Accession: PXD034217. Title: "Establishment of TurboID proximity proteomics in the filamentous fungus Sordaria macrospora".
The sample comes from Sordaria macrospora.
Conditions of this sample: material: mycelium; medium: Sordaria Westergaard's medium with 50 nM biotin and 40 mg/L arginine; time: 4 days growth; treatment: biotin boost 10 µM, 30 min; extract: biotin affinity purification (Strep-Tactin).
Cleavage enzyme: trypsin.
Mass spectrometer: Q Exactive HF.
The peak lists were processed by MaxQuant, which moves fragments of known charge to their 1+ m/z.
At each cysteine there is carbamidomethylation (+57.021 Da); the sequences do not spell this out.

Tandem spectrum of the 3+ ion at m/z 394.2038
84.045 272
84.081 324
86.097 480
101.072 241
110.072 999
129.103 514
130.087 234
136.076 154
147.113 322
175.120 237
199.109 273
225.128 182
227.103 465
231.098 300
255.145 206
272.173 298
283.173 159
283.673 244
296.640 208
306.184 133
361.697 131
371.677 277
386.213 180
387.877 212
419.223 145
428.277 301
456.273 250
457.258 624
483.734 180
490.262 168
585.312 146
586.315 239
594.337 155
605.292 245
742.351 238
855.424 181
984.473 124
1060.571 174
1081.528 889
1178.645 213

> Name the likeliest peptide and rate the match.
VPELHDASGQK
Est. probability: 99%

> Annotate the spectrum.
84.05 imm(E-H2O) | 84.08 imm(K-NH3) | 86.10 imm(L/I) | 101.07 imm(Q) | 110.07 imm(H) | 129.10 y1-H2O | 130.09 y1-NH3 | 147.11 y1 | 371.68 y7^2 | 419.22 y4 | 483.73 y9-H2O^2 | 490.26 y5 | 605.29 y6 | 742.35 y7 | 855.42 y8 | 984.47 y9 | 1081.53 y10